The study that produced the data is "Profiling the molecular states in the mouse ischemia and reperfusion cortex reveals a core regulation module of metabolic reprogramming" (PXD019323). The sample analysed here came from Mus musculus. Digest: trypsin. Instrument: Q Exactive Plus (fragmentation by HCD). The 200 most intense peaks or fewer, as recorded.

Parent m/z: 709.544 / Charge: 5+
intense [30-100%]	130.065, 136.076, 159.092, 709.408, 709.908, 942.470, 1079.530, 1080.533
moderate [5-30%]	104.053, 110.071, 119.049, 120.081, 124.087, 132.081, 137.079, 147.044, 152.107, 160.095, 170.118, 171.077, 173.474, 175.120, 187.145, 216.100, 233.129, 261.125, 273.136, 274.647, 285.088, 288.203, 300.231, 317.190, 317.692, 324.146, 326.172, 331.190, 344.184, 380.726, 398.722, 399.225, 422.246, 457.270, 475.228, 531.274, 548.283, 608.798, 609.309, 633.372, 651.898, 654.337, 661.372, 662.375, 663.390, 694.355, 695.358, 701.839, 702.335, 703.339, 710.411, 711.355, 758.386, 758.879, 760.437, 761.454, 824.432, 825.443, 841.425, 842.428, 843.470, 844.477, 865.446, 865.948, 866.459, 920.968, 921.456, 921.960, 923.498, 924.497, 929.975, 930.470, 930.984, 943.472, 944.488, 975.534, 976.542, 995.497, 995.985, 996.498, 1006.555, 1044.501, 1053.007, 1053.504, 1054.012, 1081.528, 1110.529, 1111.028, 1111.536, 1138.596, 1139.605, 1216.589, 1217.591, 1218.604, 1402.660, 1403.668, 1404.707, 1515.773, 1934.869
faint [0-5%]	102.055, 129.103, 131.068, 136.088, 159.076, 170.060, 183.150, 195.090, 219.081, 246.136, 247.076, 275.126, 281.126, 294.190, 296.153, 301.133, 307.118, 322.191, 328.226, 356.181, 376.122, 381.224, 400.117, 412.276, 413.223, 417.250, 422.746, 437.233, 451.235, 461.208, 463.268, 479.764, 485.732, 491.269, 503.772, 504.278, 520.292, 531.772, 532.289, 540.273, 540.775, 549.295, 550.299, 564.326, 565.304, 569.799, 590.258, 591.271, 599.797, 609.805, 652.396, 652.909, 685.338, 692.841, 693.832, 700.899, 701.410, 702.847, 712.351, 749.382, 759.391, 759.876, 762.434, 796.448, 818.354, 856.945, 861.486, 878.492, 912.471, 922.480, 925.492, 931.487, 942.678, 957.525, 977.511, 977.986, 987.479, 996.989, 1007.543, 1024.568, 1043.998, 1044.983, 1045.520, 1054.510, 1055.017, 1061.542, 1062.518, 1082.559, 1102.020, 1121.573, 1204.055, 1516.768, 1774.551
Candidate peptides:
* YPIEHGIITNWDDMEK(hib)IWHHTFYNELR (0.90)
Modifications: hydroxyisobutyrylation on K16 | Chemical formula: C164H231N41O46S | Share of listed intensity explained: 56% | Backbone bonds with an ion: 18 of 26 | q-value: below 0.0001 | Order not shown by the fragments: Y1-P2, I3-I8, T9-N10, Y23-N24
Ion assignments:
102.055: imm. E
104.053: imm. M
110.071: imm. H
120.081: imm. F
136.076: imm. Y
137.079: imm. Y isotope
159.092: imm. W
160.095: imm. W isotope
175.120: y1
195.090: HG internal
216.100: TN internal
219.081: DM-28 internal
233.129: a2
247.076: DM internal
261.125: b2
273.136: NW-28 internal
275.126: HH internal
288.203: y2
296.153: WH-28 internal
300.231: K(hib)I-28 internal
301.133: NW internal
324.146: WH internal
326.172: EK(hib)-18 internal
328.226: K(hib)I internal
344.184: EK(hib) internal
376.122: DME internal
417.250: y3
437.233: IWH internal
457.270: EK(hib)I internal
461.208: WHH internal
503.772: b9-18^2
504.278: b9-18^2 isotope
540.273: y8^2
540.775: y8^2 isotope
569.799: b10^2
599.797: y9-18^2
608.798: y9^2
654.337: b11-17^2
692.841: y10-18^2
694.355: y5
695.358: y5 isotope
701.839: y10^2
702.335: y15^3
711.355: b12-18^2
749.382: y11-18^2
758.386: y11^2
841.425: y6
842.428: y6 isotope
856.945: y12-17^2
865.446: y12^2
865.948: y12^2 isotope
920.968: y13-18^2
921.456: y13-17^2
921.960: y13-17^2 isotope
923.498: b8
924.497: b8 isotope
929.975: y13^2
930.470: y13^2 isotope
942.470: y7
943.472: y7 isotope
995.497: y14^2
1006.555: b9-18
1043.998: y15-18^2
1044.501: y15-17^2
1053.007: y15^2
1053.504: y15^2 isotope
1054.012: y15^2 2nd isotope
1054.510: y15^2 3rd isotope
1062.518: y8-17
1079.530: y8
1080.533: y8 isotope
1081.528: y8 2nd isotope
1102.020: y16-17^2
1110.529: y16^2
1111.028: y16^2 isotope
1111.536: y16^2 2nd isotope
1121.573: b10-17
1138.596: b10
1139.605: b10 isotope
1216.589: y9
1217.591: y9 isotope
1218.604: y9 2nd isotope
1402.660: y10
1403.668: y10 isotope
1515.773: y11
1516.768: y11 isotope